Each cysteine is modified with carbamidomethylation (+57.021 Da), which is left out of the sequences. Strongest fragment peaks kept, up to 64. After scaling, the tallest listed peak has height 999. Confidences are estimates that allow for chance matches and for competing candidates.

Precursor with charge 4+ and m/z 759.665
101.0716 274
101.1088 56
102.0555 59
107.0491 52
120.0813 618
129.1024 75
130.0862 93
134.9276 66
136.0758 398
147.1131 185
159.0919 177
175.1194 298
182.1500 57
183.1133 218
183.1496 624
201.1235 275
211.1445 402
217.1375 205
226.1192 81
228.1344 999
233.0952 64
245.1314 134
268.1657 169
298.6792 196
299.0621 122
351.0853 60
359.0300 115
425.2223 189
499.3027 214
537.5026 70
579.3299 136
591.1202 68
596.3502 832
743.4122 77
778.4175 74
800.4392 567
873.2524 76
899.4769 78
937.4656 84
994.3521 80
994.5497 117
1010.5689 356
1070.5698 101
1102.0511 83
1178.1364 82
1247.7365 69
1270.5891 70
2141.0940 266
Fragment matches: 175.12 -> y1 | 499.30 -> y4 | 596.35 -> y5 | 298.68 -> y5^2 | 743.41 -> y6 | 800.44 -> y7 | 1010.57 -> y9 | 1070.57 -> y18^2 | 228.13 -> b3 | 579.33 -> y5-NH3 | 101.07 -> a2 | 183.15 -> LP-CO internal | 211.14 -> LP internal | 217.14 -> IM-CO internal | 226.12 -> PQ internal | 233.10 -> MT internal | 245.13 -> IM internal | 268.17 -> PLG internal | 120.08 -> F immonium | 136.08 -> Y immonium | 159.09 -> W immonium
Candidate peptides: {"GAVLPIMTIPWARPDMYLPLGFPPQVR": "probable, 90%"}
Monoisotopic mass: 3034.6289 Da
Matched intensity: 71%
Bond coverage: 8 of 26
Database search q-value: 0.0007
Organism: Trypanosoma brucei
Measured neutral mass: 3034.631 Da

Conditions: Biological source: Trypanosoma brucei. Recorded for this sample: material: cells; time: bloodstream form. Peptides were generated by digestion with trypsin. Instrument | Q Exactive. Fragment m/z values are singly charged equivalents where a charge could be assigned, and as recorded otherwise.